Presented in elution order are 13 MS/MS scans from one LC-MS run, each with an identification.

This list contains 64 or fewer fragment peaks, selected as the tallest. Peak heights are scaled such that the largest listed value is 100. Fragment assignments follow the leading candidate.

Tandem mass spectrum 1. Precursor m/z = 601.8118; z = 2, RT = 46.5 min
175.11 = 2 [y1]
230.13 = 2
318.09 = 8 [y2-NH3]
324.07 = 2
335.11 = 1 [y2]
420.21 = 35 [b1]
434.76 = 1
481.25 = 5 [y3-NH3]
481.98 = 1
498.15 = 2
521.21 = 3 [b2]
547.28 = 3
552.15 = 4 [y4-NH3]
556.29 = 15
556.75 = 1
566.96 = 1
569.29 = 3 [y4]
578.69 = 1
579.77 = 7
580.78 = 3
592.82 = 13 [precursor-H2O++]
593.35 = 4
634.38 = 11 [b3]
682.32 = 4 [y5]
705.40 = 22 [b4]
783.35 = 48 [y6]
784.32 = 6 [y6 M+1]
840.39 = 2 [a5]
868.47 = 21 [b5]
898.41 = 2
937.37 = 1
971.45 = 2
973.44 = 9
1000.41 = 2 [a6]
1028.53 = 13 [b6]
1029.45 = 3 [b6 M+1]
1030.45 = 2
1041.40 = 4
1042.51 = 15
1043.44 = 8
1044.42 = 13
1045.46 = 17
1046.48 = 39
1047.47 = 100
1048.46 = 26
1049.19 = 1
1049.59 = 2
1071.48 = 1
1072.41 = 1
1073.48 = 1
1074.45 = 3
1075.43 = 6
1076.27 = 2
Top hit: [+304.2071]-DTIAYC[+57.0215]R - 0.99
Elemental formula: C45[13C]7H84N12[15N]2O16S | Precursor neutral mass: 1201.609 Da

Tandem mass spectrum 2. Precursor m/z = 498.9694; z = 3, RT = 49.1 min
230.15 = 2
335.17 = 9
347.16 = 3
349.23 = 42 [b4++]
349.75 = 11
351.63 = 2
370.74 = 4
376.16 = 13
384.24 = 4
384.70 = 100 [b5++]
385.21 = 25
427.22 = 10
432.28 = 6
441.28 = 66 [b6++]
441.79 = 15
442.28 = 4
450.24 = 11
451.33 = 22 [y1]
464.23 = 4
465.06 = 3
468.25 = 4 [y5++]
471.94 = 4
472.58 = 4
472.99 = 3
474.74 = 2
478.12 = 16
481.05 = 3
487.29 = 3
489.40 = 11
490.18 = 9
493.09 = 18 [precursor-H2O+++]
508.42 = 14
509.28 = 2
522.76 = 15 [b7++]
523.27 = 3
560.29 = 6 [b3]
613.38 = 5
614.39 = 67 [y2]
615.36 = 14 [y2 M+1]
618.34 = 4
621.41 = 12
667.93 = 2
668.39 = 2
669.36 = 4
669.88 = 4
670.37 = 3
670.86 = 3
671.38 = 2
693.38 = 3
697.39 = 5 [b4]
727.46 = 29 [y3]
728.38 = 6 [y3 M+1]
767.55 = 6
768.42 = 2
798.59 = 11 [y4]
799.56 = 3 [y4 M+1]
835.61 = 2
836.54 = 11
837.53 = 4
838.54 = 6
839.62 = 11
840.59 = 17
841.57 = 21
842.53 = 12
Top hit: [+304.2071]-TPGHAIYK[+304.2071] - 0.98
Elemental formula: C57[13C]14H113N13[15N]4O17 | Precursor neutral mass: 1493.886 Da

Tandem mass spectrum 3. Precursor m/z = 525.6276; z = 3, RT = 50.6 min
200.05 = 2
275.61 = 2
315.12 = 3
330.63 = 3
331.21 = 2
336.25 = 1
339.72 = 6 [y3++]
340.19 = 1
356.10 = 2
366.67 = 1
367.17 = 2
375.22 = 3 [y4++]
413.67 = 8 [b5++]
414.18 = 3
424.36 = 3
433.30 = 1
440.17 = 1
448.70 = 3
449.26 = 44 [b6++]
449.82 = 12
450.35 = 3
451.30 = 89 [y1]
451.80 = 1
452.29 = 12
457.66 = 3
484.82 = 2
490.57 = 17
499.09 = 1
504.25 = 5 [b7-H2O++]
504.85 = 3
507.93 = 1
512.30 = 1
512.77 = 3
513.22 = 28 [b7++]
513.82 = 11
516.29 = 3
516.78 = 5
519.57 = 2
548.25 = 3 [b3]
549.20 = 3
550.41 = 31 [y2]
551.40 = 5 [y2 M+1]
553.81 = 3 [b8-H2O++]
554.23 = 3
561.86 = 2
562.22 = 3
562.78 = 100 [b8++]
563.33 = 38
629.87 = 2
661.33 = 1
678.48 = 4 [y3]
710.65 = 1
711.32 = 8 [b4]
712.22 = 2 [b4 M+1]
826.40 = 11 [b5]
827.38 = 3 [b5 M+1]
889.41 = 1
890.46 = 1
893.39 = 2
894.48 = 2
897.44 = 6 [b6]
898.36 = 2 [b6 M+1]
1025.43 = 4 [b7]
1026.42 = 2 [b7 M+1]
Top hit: [+304.2071]-DAGYDAQVK[+304.2071] - 0.99
Elemental formula: C57[13C]14H113N13[15N]4O22 | Precursor neutral mass: 1573.861 Da

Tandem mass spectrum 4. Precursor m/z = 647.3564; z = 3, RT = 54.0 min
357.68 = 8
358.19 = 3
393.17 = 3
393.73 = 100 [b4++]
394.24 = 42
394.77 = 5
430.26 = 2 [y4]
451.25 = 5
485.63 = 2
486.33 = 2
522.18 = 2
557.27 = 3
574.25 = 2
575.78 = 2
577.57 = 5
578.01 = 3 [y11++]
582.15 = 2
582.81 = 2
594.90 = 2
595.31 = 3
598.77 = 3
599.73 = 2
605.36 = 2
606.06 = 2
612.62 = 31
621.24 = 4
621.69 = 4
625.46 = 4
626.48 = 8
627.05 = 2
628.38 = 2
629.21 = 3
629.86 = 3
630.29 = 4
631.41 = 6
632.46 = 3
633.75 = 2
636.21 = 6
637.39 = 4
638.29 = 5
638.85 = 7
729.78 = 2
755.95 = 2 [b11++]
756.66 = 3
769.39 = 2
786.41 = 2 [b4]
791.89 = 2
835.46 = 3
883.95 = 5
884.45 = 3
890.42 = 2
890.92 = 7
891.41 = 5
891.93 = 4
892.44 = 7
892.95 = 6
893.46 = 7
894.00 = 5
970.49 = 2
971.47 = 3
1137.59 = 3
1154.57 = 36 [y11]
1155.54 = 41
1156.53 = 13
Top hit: [+304.2071]-RLPDPSPEGQEALAR - 0.98
Elemental formula: C77[13C]7H139N23[15N]2O27 | Precursor neutral mass: 1939.047 Da

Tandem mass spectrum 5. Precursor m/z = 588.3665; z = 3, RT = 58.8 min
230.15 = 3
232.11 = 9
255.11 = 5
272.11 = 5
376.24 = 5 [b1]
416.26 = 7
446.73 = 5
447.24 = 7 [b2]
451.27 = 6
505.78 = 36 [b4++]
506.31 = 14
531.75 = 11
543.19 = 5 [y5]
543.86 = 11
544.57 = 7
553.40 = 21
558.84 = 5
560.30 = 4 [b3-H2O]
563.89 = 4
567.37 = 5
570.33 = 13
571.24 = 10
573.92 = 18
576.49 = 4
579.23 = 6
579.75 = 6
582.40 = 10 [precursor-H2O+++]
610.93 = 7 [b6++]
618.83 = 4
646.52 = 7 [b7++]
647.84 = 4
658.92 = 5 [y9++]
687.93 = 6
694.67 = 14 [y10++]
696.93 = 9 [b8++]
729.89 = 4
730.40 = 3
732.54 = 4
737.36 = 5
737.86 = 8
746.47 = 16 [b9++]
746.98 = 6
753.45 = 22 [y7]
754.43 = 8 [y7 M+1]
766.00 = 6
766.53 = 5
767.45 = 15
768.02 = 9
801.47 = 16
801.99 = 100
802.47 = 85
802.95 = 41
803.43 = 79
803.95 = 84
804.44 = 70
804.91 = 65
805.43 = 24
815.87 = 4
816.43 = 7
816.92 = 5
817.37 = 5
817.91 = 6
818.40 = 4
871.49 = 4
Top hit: [+304.2071]-AAMK[+304.2071]PIATVPR - 0.90
Elemental formula: C67[13C]14H141N17[15N]4O19S | Precursor neutral mass: 1762.078 Da

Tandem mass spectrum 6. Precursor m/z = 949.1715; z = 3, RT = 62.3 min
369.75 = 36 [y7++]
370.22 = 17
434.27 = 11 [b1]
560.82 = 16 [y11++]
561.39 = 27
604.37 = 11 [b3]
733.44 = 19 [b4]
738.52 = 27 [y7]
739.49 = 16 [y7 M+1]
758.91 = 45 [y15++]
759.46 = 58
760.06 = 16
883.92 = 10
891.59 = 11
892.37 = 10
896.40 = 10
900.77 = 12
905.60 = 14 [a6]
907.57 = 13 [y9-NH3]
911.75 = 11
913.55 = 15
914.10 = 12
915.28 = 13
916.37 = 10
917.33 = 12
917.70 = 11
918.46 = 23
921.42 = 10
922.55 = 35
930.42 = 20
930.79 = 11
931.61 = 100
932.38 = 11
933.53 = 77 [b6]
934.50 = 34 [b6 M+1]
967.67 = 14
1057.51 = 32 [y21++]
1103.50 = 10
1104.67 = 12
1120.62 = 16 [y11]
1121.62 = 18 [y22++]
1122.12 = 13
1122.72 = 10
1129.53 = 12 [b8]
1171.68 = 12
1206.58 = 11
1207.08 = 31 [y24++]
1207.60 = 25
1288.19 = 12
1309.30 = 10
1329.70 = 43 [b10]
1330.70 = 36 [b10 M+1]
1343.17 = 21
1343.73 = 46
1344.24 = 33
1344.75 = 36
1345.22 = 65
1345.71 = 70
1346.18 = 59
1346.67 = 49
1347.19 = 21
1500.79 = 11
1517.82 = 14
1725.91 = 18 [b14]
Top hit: [+304.2071]-EAVEAEPVAEPVAEPVADAAPARPR - 0.90
Elemental formula: C118[13C]7H202N32[15N]2O41 | Precursor neutral mass: 2844.493 Da

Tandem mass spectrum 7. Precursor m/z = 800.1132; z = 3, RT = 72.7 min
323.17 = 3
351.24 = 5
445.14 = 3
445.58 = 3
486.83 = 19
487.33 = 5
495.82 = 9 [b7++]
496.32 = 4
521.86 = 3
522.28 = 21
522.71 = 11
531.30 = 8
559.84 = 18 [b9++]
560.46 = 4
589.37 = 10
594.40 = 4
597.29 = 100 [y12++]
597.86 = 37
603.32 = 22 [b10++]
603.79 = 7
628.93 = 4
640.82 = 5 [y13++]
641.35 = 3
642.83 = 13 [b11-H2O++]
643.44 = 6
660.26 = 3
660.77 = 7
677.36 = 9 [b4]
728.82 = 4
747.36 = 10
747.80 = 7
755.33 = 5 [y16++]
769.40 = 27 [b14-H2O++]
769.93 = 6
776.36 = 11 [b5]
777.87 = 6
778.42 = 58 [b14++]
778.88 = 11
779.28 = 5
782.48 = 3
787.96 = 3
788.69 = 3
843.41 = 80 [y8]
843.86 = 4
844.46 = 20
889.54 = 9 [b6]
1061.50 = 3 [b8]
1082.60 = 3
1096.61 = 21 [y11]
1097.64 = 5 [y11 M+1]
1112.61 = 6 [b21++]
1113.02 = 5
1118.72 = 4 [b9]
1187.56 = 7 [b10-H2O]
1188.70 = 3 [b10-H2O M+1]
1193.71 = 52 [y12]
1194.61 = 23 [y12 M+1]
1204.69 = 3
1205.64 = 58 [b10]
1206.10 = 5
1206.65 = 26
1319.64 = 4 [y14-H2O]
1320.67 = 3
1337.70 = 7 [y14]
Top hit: [+304.2071]-GDTVVITAGSPPGVPGSTNLVR - 0.90
Elemental formula: C98[13C]7H177N27[15N]2O34 | Precursor neutral mass: 2397.318 Da

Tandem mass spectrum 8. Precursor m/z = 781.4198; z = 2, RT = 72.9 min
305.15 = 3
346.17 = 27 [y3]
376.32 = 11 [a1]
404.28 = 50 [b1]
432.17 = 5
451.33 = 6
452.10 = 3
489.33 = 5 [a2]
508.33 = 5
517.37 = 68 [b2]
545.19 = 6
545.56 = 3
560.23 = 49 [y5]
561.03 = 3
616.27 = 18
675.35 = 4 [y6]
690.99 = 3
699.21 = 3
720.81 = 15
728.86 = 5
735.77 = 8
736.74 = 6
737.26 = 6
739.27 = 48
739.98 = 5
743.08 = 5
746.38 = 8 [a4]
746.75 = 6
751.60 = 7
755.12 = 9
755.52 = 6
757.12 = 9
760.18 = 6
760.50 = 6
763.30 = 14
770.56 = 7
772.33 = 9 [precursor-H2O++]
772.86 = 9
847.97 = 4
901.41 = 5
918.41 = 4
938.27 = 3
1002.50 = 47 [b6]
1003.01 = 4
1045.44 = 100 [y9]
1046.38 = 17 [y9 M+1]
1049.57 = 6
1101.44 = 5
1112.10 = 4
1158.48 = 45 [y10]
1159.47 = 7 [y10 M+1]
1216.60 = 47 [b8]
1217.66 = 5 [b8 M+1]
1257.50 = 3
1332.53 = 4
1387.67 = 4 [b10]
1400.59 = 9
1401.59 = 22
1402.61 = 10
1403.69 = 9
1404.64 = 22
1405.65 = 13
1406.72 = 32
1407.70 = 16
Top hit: [+304.2071]-VIPC[+57.0215]LDVDNGR - 0.99
Elemental formula: C60[13C]7H113N17[15N]2O21S | Precursor neutral mass: 1560.825 Da

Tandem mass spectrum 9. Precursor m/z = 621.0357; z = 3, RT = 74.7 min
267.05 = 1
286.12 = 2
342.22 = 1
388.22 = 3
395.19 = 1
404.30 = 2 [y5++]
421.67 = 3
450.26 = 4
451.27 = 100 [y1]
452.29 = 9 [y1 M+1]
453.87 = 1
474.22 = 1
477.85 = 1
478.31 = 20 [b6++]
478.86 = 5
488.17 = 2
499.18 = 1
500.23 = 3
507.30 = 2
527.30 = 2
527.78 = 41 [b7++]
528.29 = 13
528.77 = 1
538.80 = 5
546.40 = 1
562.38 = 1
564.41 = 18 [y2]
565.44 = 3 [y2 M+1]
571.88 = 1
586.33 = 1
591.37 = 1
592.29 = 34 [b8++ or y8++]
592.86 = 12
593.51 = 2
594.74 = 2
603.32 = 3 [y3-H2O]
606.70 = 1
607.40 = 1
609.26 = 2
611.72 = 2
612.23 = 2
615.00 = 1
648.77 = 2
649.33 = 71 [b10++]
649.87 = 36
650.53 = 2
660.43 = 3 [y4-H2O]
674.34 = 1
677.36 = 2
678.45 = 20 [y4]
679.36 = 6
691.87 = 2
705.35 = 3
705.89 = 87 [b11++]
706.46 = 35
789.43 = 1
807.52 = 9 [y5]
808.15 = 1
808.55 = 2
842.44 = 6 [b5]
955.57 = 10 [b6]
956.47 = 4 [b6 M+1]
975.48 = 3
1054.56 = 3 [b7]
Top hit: [+304.2071]-TTTAYLVEGGLK[+304.2071] - 0.99
Elemental formula: C72[13C]14H143N15[15N]4O25 | Precursor neutral mass: 1860.085 Da

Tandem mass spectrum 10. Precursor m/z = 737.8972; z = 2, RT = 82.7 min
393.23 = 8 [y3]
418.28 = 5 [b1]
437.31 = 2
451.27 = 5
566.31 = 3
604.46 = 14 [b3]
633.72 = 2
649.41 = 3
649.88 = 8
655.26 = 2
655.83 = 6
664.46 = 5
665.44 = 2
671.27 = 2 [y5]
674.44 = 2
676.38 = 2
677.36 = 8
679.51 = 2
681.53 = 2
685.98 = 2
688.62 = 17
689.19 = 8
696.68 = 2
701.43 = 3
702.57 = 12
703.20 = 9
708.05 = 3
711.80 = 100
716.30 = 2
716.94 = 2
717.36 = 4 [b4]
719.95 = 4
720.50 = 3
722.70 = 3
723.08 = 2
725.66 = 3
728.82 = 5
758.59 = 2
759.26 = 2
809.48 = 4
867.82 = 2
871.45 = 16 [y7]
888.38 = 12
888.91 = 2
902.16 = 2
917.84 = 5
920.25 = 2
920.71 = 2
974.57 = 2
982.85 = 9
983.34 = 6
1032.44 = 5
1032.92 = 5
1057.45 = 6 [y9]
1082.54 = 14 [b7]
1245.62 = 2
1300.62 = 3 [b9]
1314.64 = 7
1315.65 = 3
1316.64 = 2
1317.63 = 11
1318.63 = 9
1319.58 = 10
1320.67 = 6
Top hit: [+304.2071]-LADLSYDFAR - 0.90
Elemental formula: C61[13C]7H104N14[15N]2O20 | Precursor neutral mass: 1473.780 Da

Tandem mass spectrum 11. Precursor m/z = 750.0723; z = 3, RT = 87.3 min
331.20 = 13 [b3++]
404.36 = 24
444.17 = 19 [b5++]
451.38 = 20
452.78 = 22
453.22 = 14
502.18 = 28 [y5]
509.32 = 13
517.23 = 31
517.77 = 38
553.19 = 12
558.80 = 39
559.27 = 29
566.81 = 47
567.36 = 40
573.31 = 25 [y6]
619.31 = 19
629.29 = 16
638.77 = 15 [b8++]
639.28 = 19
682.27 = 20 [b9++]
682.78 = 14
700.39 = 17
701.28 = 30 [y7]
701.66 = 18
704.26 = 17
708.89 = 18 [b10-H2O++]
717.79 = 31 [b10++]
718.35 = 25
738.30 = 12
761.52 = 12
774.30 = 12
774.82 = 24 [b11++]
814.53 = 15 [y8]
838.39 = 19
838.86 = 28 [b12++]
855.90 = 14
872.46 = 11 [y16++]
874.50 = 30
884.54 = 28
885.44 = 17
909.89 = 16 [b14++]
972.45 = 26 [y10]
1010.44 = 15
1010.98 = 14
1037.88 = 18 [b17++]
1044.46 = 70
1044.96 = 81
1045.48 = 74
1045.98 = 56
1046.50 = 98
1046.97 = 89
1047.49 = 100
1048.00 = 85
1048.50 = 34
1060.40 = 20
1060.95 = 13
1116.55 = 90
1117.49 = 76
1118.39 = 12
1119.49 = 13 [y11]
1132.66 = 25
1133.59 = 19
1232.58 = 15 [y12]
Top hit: [+304.2071]-AERPEELFSAIQAAAQGR - 0.90
Elemental formula: C91[13C]7H159N27[15N]2O31 | Precursor neutral mass: 2247.195 Da

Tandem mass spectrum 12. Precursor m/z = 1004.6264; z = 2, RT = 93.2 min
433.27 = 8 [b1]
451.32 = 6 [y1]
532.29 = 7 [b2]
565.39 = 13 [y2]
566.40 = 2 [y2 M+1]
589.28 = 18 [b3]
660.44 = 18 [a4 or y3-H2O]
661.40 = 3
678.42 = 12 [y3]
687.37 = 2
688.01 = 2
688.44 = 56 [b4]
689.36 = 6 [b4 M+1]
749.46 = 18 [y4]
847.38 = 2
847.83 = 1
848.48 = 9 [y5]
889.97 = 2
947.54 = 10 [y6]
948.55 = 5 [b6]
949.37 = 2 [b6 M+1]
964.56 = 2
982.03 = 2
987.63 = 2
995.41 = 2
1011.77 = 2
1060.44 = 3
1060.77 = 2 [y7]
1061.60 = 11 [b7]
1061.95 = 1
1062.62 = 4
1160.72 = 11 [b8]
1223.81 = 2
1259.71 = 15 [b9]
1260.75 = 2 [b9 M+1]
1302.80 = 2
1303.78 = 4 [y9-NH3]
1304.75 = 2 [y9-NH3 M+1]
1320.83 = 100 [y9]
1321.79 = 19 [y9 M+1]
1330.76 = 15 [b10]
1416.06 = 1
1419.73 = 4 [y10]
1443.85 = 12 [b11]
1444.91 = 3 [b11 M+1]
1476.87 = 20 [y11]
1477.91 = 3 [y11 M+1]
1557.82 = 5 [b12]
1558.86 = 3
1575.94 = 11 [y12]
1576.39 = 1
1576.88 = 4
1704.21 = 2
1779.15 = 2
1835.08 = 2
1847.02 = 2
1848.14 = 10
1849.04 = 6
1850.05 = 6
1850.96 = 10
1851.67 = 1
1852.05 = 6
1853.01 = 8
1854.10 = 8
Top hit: [+304.2071]-QVGVPYIVVALNK[+304.2071] - 0.99
Elemental formula: C82[13C]14H160N18[15N]4O23 | Precursor neutral mass: 2007.238 Da

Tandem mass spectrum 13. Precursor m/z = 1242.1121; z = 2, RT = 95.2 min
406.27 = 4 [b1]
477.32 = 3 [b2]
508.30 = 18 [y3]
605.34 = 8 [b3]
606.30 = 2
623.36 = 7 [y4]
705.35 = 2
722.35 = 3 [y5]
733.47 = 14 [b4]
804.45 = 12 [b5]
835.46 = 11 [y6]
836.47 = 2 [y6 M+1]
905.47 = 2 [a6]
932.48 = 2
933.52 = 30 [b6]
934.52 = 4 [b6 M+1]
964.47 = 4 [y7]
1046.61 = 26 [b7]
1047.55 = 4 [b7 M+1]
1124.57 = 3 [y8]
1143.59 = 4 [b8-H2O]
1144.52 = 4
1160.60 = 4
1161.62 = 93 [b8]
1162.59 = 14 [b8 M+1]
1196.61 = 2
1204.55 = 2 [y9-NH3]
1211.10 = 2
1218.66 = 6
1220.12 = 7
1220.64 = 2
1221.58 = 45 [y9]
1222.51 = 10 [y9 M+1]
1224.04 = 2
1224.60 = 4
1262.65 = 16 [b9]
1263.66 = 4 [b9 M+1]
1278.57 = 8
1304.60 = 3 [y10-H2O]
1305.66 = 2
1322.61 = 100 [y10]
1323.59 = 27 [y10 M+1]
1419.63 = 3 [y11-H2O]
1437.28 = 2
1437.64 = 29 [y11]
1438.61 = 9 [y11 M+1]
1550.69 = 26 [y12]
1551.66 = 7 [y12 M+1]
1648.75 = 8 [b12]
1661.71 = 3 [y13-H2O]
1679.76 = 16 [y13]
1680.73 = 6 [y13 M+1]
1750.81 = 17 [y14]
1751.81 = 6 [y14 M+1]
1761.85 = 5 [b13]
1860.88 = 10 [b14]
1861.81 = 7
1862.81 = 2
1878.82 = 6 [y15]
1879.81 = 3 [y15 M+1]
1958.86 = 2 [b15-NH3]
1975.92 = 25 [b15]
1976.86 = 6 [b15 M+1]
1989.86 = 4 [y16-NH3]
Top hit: [+304.2071]-TAQQAEIDTPC[+57.0215]ELVDFWR - 0.99
Elemental formula: C103[13C]7H168N26[15N]2O35S | Precursor neutral mass: 2482.210 Da

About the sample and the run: Organism: Streptomyces formicae. Sample details: material: whole-cell biomass; medium: SFM agar; time: 5 days growth. The digesting enzyme was trypsin. Instrument = Orbitrap Eclipse; fragmentation = CID. Low-resolution MS/MS; allow 0.5 m/z on fragment masses.